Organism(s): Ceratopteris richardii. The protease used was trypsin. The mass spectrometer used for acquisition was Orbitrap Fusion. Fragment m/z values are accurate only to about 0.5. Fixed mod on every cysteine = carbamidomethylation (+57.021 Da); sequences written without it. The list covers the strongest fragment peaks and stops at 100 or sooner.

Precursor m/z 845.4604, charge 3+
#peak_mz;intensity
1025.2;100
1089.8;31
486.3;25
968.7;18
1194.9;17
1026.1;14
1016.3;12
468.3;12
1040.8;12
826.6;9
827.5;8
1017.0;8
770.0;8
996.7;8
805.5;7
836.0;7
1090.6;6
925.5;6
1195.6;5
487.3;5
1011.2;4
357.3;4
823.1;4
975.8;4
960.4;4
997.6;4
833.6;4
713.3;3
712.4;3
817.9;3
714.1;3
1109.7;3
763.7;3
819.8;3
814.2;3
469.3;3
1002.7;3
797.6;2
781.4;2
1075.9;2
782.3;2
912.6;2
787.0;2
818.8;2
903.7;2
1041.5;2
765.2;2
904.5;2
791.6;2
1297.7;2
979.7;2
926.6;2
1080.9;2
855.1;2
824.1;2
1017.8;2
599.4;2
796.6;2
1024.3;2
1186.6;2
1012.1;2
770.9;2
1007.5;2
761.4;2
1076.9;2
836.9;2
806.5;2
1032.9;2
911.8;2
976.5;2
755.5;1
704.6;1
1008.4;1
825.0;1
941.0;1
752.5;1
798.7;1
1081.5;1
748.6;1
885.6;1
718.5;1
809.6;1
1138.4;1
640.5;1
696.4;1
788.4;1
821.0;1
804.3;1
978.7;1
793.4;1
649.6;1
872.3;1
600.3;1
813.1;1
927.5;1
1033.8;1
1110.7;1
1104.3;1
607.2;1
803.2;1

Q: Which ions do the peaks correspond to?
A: {"357.3": "y3+", "468.3": "y4-H2O+", "486.3": "y4+", "487.3": "y4+ M+1", "712.4": "y6+", "770.0": "b15++", "805.5": "b16++", "826.6": "y7+", "968.7": "b19++", "996.7": "y9+", "997.6": "y9+ M+1", "1016.3": "b20-H2O++", "1025.2": "b20++", "1089.8": "b21++", "1109.7": "y10+", "1110.7": "y10+ M+1", "1194.9": "b23++"}

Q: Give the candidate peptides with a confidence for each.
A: FSEELAHGANAGLQIAVNLLEPIK
How sure: 0.99